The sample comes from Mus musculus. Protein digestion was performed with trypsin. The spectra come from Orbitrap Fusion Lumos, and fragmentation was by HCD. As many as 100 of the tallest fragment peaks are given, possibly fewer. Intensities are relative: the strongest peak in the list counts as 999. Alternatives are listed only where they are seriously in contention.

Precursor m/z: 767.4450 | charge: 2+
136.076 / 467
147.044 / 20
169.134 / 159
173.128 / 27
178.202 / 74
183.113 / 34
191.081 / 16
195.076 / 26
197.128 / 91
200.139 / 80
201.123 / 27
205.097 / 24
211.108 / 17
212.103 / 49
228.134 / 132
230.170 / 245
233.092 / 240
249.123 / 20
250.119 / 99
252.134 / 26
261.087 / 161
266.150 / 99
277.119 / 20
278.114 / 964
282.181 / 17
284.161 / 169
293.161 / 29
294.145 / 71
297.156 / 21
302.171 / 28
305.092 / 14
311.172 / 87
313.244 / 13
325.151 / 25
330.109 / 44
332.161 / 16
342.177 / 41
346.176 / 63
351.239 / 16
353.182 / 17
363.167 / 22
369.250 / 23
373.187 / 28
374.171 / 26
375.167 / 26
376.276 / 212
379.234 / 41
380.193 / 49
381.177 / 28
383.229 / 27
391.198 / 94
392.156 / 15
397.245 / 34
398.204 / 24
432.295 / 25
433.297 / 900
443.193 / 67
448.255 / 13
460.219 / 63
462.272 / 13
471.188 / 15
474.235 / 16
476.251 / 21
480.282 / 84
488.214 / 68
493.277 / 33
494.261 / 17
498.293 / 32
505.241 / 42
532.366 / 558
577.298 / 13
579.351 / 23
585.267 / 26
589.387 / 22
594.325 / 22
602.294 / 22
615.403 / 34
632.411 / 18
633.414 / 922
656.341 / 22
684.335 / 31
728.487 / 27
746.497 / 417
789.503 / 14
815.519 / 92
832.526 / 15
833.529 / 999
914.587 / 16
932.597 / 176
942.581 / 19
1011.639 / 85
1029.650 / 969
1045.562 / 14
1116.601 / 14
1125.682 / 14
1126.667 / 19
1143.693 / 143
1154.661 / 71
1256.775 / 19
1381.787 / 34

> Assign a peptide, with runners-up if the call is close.
- YNINPVSLTVGK[+229.1629] | 0.99

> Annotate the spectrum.
833.529: y6 | 1029.650: y8 | 278.114: b2 | 633.414: y4 | 433.297: y2 | 532.366: y3 | 136.076: imm Y | 746.497: y5 | 230.170: cleaved tag | 376.276: y1 | 932.597: y7 | 284.161: internal PVS | 261.087: b2-NH3 | 169.134: internal PV-CO | 1143.693: y9 | 228.134: internal NI | 250.119: a2 | 266.150: internal PVS-H2O | 391.198: b3 | 815.519: y6-H2O | 197.128: internal PV | 311.172: internal NPV | 1011.639: y8-H2O | 200.139: internal NI-CO | 488.214: b4-NH3 | 212.103: internal NP | 505.241: b4 | 342.177: internal NIN | 183.113: internal SL-H2O | 615.403: y4-H2O | 397.245: internal PVSL | 498.293: internal PVSLT | 684.335: b6-NH3 | 302.171: internal SLT | 373.187: b3-H2O | 173.128: internal SL-CO | 201.123: internal SL | 728.487: y5-H2O | 374.171: b3-NH3 | 585.267: b5-NH3 | 398.204: internal NPVS | 602.294: b5 | 1126.667: y9-NH3 | 1256.775: y10 | 914.587: y7-H2O | 1125.682: y9-H2O

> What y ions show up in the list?
y1, y2, y3, y4, y5, y6, y7, y8, y9 and y10.

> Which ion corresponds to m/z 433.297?
The annotation at m/z 433.297 is y2, which stands for the last 2 residues (GK), charge 1+.

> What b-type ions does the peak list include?
b2, b3, b4 and b5.